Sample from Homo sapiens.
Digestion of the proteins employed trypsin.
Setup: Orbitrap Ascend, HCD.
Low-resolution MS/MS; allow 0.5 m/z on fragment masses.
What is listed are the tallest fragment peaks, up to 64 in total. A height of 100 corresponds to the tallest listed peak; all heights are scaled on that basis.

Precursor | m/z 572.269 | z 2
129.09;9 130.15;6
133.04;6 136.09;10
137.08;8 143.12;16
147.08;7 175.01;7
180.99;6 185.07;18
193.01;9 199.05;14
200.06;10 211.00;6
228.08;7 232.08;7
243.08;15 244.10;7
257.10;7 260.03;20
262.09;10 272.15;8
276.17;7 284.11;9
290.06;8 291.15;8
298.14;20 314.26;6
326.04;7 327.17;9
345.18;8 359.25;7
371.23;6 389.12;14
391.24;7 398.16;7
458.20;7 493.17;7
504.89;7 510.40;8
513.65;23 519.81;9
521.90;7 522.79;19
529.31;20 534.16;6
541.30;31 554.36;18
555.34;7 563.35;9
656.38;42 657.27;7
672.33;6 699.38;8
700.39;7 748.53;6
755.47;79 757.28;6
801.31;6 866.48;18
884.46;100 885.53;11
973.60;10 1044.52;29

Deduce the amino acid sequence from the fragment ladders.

The neutral mass calculated from the precursor m/z 572.269 and charge 2+ is 1142.523 Da.

The y ladder begins at 19.018 (water plus a proton) and is read from the C-terminus:
y(n) 185.07: +166.05 = a gap, not read here
y(n) 298.14: +113.07 = L/I
y(n) 541.30: +243.16 = a gap that may be D + K/Q, or E + N, or G + W, or R + S (this step gives no order)
y(n) 656.38: +115.08 = D
y(n) 755.47: +99.09 = V
y(n) 884.46: +128.99 = E
y(n) 1044.52: +160.06 = C(+57.02)
What is left from the last y ion to MH+: 99.01 = V

b ladder as read from the N-terminus, with a proton (1.007) as the base:
b2 260.03: +259.02 = a gap that may be C(+57.02) + V, or K/Q + M (this step gives no order)
b3 389.12: +129.09 = E

Reading, N- to C-terminus: VC[+57.0215]EVD[243.16]L[166.05] (unresolved stretches are given as masses). Each L may be isoleucine.

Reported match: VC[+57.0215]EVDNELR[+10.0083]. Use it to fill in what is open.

NE accounts for the 243.16 gap (calc. 243.086).
R[+10.0083] accounts for the 166.05 gap (calc. 166.109).
Peptide mass: 1142.527 Da (calculated).

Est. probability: 99%
Annotation: 185.07 = y1 | 232.08 = a2 | 260.03 = b2 | 298.14 = y2 | 371.23 = b3-H2O | 389.12 = b3 | 522.79 = y8²⁺ | 541.30 = y4 | 563.35 = parent-H2O²⁺ | 656.38 = y5 | 657.27 = y5+i | 699.38 = b6-H2O | 755.47 = y6 | 866.48 = y7-H2O | 884.46 = y7 | 885.53 = y7+i | 1044.52 = y8